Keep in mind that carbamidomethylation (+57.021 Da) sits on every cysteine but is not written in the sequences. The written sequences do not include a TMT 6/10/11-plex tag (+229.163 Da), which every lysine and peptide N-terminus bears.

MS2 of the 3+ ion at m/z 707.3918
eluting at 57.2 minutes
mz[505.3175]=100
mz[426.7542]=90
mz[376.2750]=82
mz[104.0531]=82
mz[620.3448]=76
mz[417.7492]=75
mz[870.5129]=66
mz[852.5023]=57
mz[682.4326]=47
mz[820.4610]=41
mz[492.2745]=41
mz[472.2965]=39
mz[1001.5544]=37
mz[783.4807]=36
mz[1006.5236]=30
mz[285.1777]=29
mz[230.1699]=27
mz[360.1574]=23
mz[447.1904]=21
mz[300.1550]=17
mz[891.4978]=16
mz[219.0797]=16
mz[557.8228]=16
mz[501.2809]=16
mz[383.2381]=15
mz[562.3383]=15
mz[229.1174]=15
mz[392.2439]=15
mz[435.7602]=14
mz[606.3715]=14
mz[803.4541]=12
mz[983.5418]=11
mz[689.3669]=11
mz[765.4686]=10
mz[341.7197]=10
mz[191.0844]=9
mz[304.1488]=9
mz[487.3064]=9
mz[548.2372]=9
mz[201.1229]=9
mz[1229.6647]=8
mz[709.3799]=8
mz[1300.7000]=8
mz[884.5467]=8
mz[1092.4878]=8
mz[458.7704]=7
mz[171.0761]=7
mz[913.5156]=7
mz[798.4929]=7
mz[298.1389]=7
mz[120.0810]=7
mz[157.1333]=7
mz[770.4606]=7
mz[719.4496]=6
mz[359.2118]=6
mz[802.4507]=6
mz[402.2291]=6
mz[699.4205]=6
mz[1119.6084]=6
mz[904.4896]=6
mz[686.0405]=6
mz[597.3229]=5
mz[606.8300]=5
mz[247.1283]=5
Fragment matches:
y2 505.3175
y1 376.2750
immonium M 104.0531
y3 620.3448
b6 870.5129
b6-H2O 852.5023
b4 682.4326
y5 820.4610
b2 472.2965
b7 1001.5544
b5 783.4807
y7 1006.5236
tag ion 230.1699
internal MLD 360.1574
internal SMLD 447.1904
internal LDA 300.1550
y6 891.4978
internal SM 219.0797
internal LD 229.1174
b7-H2O 983.5418
y4-H2O 689.3669
b5-H2O 765.4686
internal SM-CO 191.0844
y2-H2O 487.3064
internal LS 201.1229
b9 1229.6647
b10 1300.7000
b1 359.2118
y5-H2O 802.4507
y8 1119.6084
Top candidate: ELPLTSMLDALSDEK
Assignment confidence: 99%
Matched intensity: 65%; Bonds covered: 12 of 14; Protein: Peptidase M16 (E8L03_09480, A0ABX6NEW2); Termini: one end was not made by the enzyme; Residues the ladder does not order: P3-L4, L11-S12

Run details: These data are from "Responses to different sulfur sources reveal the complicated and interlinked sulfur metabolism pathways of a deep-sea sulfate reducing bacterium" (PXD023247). Organism: Oceanidesulfovibrio marinus. The sample: run type: fraction series; strain: CS1; material: cells. Protease for the digest: trypsin. Measured on Q Exactive Plus (HCD).